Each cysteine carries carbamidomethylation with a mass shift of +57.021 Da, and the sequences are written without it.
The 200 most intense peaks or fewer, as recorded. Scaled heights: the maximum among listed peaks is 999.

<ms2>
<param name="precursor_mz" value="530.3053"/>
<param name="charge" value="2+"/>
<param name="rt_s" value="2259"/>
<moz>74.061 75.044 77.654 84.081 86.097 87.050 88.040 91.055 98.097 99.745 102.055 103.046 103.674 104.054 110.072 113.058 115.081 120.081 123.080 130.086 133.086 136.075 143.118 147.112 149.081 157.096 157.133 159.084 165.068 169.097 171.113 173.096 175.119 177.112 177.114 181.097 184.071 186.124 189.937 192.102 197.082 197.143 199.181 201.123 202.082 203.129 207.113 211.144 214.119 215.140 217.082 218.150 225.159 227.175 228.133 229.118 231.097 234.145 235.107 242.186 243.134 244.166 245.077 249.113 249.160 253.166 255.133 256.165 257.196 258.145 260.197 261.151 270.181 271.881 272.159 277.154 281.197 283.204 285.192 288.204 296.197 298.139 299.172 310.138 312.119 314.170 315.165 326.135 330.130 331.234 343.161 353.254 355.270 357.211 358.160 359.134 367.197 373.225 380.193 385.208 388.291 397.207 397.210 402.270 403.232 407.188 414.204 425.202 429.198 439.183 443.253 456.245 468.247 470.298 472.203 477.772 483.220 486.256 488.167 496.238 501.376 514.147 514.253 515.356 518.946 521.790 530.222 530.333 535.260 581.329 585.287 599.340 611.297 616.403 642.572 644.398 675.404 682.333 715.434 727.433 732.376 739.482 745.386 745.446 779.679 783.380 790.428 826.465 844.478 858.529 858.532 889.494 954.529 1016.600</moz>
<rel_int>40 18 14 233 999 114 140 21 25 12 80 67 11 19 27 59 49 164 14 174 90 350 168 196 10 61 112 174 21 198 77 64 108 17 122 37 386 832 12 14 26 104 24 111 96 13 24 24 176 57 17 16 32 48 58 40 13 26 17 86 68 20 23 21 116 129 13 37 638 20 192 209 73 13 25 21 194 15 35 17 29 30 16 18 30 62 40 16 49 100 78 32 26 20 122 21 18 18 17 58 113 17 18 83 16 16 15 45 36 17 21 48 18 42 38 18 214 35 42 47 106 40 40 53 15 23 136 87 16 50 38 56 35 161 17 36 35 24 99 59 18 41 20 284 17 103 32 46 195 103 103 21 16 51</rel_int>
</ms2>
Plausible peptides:
- GLVDTLGGISK (prob. 0.99)
Modifications: none | Calculated monoisotopic mass: 1058.5972 Da | Precursor error: -1.1 ppm | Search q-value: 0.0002 | Protein: Peptidase S49 domain-containing protein (LOC112280451, A0A2K1KUG2) | Neutral mass: 1058.596 Da | Stretches of unproven order: G1-L2, G7-I9
Annotated peaks: imm(T) 74.061, imm(K-NH3) 84.081, imm(L/I) 86.097, imm(D) 88.040, y1-NH3 130.086, a2 143.118, y1 147.112, b2 171.113, y2 234.145, a3 242.186, b3 270.181, a4 357.211, b4-H2O 367.197, b4 385.208, b5-H2O 468.247, b5 486.256, precursor-NH3++ 521.790, b6-H2O 581.329, b6 599.340, y7 675.404, y8 790.428, b9 826.465, y9 889.494
Likely interfering peptide: NVEAEIAALK, charge 2, m/z 529.30; its peaks: b2 214.119, y2 260.197, y3 331.234, b3 343.161, y4 402.270, y5 515.356, y6 644.398, y7 715.434, y8 844.478

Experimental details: Sample details: organism: Physcomitrella patens. Enzyme: trypsin. The mass spectrometer was Q Exactive.